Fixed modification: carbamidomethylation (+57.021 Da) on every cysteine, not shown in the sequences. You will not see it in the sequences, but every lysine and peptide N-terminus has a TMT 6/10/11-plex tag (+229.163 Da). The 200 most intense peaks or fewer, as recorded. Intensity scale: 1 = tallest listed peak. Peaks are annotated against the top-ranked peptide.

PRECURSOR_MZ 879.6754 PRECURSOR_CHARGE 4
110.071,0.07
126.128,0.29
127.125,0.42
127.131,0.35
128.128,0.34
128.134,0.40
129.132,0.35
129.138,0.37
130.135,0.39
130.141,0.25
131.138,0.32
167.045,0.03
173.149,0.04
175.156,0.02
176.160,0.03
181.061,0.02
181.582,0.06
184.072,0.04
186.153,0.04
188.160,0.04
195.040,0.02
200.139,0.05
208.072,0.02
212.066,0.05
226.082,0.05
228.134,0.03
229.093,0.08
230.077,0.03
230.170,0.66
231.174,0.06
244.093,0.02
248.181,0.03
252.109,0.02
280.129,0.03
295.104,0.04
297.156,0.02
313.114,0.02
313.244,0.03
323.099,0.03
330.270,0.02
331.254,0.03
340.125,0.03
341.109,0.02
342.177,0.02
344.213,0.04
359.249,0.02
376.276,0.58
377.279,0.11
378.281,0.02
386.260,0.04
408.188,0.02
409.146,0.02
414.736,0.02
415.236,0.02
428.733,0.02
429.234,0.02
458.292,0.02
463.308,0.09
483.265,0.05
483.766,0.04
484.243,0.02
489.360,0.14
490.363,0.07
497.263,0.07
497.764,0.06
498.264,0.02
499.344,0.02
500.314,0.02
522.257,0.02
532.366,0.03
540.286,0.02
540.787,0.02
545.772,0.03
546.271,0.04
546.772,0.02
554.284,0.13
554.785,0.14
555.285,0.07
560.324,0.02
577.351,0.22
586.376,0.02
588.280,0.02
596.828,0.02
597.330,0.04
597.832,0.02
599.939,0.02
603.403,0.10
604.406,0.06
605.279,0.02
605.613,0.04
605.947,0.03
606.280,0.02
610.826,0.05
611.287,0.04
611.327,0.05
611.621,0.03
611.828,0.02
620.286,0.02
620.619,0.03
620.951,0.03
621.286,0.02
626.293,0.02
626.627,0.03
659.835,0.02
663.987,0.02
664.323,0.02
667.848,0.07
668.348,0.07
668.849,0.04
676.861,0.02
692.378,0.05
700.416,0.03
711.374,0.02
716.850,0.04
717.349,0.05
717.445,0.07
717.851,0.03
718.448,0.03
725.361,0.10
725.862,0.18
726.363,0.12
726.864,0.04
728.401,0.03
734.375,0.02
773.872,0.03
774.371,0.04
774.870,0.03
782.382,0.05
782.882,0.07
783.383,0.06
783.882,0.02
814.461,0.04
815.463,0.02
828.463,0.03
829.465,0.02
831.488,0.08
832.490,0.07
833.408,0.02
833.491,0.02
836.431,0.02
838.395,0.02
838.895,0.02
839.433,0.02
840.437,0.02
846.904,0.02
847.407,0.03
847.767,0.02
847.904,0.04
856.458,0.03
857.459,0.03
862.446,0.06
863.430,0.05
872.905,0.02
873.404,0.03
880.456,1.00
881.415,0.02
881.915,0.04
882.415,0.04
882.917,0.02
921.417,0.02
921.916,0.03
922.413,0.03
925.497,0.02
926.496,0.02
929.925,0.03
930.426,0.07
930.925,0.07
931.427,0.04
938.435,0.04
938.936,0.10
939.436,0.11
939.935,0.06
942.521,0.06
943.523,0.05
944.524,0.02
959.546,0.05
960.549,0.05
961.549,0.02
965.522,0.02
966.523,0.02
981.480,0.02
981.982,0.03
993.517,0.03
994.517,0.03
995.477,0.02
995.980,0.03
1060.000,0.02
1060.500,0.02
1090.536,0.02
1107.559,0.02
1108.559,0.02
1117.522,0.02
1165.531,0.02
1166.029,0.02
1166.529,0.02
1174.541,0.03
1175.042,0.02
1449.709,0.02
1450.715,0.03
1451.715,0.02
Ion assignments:
ion	m/z
y1	376.276
y2	489.360
y3	603.403
y4	717.445
y5	831.488
y6	959.546
b1	344.213
b2	500.314
b4	728.401
b5	856.458
b5 2+	428.733
b6	993.517
b6 2+	497.263
b7	1107.559
b7 2+	554.284
b8 2+	610.826
b9 2+	667.848
b10	1449.709
b10 2+	725.361
b11 2+	782.382
b12 2+	846.904
y1-NH3	359.249
y3-NH3	586.376
y4-NH3	700.416
y5-NH3	814.461
y6-NH3	942.521
b3-NH3	597.330
b4-NH3	711.374
b5-NH3	839.433
b7-NH3	1090.536
b7-NH3 2+	545.772
b10-NH3 2+	716.850
b11-NH3 2+	773.872
b12-NH3 2+	838.395
b13-H3PO4 2+	881.415
b14-H3PO4 2+	938.435
a5	828.463
a6	965.522
int NLN	342.177
H immonium	110.071
intact tag	230.170
reporter	126.128
reporter	127.125
reporter	127.131
reporter	128.128
reporter	128.134
reporter	129.132
reporter	129.138
reporter	130.135
reporter	130.141
reporter	131.138
intact tag isotope	231.174
y1 isotope	377.279
y1 2nd isotope	378.281
b5 2+ isotope	429.234
y2 isotope	490.363
b6 2+ isotope	497.764
b6 2+ 2nd isotope	498.264
b7-NH3 2+ isotope	546.271
b7-NH3 2+ 2nd isotope	546.772
b7 2+ isotope	554.785
b7 2+ 2nd isotope	555.285
y3 isotope	604.406
b8 2+ isotope	611.327
b8 2+ 2nd isotope	611.828
b9 2+ isotope	668.348
b9 2+ 2nd isotope	668.849
b10-NH3 2+ isotope	717.349
b10-NH3 2+ 2nd isotope	717.851
y4 isotope	718.448
b11-NH3 2+ isotope	774.371
b11-NH3 2+ 2nd isotope	774.870
b11 2+ isotope	782.882
b11 2+ 2nd isotope	783.383
b11 2+ 3rd isotope	783.882
y5-NH3 isotope	815.463
a5 isotope	829.465
y5 isotope	832.490
y5 2nd isotope	833.491
b12-NH3 2+ isotope	838.895
b5-NH3 isotope	840.437
b12 2+ isotope	847.407
b12 2+ 2nd isotope	847.904
b5 isotope	857.459
b13-H3PO4 2+ isotope	881.915
b13-H3PO4 2+ 2nd isotope	882.415
b13-H3PO4 2+ 3rd isotope	882.917
y6-NH3 isotope	943.523
y6-NH3 2nd isotope	944.524
y6 isotope	960.549
y6 2nd isotope	961.549
a6 isotope	966.523
b6 isotope	994.517
b7 isotope	1108.559
b10 isotope	1450.715
b10 2nd isotope	1451.715
Match: NRNNQHNLNDNES[+79.9663]NLENNIQNNNIK
ID confidence: 0.99
PTMs: phosphorylation on S13; Formula: C133[13C]8H230N47[15N]2O54P; Mass error: +0.6 ppm; Share of listed intensity explained: 64%; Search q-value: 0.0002; Protein: SCD domain-containing protein (PF3D7_1456500, Q8IKR4); Location: 1614-1638; Residues the ladder does not order: S13-I19

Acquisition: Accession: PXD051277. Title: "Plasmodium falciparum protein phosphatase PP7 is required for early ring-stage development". The sample was prepared from Plasmodium falciparum 3D7. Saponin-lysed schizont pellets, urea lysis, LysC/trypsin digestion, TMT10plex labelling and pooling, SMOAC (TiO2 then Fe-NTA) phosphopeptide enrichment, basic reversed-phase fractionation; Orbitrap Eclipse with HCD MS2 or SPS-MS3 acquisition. Experimental condition: strain: 3D7 DiCre PP7-HA:loxP; material: schizonts (saponin-lysed parasite pellet); medium: RPMI 1640 with Albumax II in human erythrocytes; extract: SMOAC phosphopeptide enrichment, basic reversed-phase fractionation; tmt channels: vehicle (DMSO) vs rapamycin-induced PP7 disruption, 5 each; fraction: fraction 4. The peptides come from proteins digested with trypsin. MS instrument: Orbitrap Eclipse | fragmentation: HCD.